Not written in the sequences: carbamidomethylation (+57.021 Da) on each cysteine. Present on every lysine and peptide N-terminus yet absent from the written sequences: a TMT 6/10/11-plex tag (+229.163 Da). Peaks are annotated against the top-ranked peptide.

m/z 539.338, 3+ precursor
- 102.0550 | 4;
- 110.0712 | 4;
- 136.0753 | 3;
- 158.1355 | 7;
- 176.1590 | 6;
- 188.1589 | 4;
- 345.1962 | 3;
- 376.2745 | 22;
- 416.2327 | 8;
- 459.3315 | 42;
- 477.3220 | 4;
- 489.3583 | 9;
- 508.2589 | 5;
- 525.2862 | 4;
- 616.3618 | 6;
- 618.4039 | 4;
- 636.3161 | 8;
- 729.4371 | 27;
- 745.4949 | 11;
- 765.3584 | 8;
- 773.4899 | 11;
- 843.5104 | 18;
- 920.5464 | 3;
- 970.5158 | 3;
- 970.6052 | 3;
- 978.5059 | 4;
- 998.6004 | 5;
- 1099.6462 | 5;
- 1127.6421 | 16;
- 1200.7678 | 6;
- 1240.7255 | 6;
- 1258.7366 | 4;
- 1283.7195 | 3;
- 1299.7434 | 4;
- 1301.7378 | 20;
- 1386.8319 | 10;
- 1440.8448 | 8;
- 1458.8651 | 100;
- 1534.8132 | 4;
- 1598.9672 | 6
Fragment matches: 102.0550 -> immonium E, 376.2745 -> y1, 416.2327 -> b2, 489.3583 -> y2, 618.4039 -> y3, 729.4371 -> y4-NH3, 745.4949 -> a3, 773.4899 -> b3, 843.5104 -> y5, 970.6052 -> a5, 998.6004 -> b5, 1099.6462 -> a6, 1127.6421 -> b6, 1200.7678 -> y6, 1240.7255 -> b7
Sequence: GEKPQEIK 99%
Modifications: only the fixed ones; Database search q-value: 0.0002; Protein match: Microsomal glutathione S-transferase 1 (NEMVEDRAFT_v1g238552, A7RIJ9); Location: 55-62; Protein's organism: Nematostella vectensis

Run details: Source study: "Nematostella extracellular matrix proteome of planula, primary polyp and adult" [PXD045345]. Species: Nematostella vectensis. Experimental condition: material: decellularized mesoglea (extracellular matrix). Proteins were digested with trypsin. MS instrument: Q Exactive.